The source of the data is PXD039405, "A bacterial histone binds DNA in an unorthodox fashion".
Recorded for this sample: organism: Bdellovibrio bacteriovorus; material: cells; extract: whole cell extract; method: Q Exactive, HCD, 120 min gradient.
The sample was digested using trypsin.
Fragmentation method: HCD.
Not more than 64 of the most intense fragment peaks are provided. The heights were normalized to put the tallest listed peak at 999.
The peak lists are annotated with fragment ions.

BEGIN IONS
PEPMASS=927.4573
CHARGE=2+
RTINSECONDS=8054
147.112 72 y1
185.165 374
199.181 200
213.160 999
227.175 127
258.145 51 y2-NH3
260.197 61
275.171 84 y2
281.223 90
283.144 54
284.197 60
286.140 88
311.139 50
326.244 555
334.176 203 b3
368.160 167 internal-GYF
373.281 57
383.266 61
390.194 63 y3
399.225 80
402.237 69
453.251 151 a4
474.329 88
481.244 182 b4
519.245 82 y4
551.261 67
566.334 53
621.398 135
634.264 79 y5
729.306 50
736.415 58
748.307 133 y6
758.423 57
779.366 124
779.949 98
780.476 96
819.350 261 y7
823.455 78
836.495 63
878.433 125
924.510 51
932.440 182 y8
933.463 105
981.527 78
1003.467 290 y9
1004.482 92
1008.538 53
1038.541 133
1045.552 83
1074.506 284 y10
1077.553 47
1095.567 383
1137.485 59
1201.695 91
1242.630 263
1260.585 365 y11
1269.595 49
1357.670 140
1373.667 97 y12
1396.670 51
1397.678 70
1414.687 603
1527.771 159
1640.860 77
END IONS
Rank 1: IGYFIWAALANDEDQK - 0.99
Precursor mass error: +0.3 ppm
Cleavages seen: 13 of 15
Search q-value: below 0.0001
From protein: Chemotaxis protein (B9G79_09725, A0A1Z3N8P6)
Organism: Bdellovibrio bacteriovorus
Probably co-isolated: IVLIGDFGGGTSDFTLIK [z=2] - 213.160 b2, 260.197 y2, 326.244 b3, 373.281 y3, 474.329 y4, 621.398 y5, 823.455 y7, 981.527 y9, 1038.541 y10, 1095.567 y11, 1242.630 y12, 1357.670 y13, 1414.687 y14, 1527.771 y15, 1640.860 y16